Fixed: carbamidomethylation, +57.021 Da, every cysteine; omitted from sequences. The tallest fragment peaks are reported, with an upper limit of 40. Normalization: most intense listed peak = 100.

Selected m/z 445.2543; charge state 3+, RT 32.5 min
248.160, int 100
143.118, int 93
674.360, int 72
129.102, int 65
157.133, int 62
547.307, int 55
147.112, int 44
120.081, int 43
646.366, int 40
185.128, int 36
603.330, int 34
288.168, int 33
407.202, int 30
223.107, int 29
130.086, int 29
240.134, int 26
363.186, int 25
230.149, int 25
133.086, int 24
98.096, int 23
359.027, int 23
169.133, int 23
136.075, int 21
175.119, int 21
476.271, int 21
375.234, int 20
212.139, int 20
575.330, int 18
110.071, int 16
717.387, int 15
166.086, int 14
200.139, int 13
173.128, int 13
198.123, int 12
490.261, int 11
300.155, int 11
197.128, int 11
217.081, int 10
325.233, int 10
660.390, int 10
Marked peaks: y(1) = 147.112, y(2) = 248.160, y(3) = 363.186, y(4) = 476.271, y(5) = 547.307, y(6) = 660.390, b(3) = 407.202, b(6) = 674.360, y(1)-18 = 129.102, y(1)-17 = 130.086, y(2)-18 = 230.149, a(2) = 223.107, a(6) = 646.366, int(AI-28) = 157.133, int(PV-28) = 169.133, int(AI) = 185.128, int(PV) = 197.128, int(DT) = 217.081, int(ALD) = 300.155, imm Y = 136.075
Top candidate: SYRPVAIALDTK (confidence 99%)
Chemical formula: C60H100N16O18 | Monoisotopic mass: 1332.7402 Da | Matched intensity: 60% | Cleavages seen: 7 of 11 | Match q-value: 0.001 | Neutral mass: 1332.741 Da | Termini: one end was not made by the enzyme

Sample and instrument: The protein sample was treated with trypsin for digestion. MS2 fragmentation method: HCD.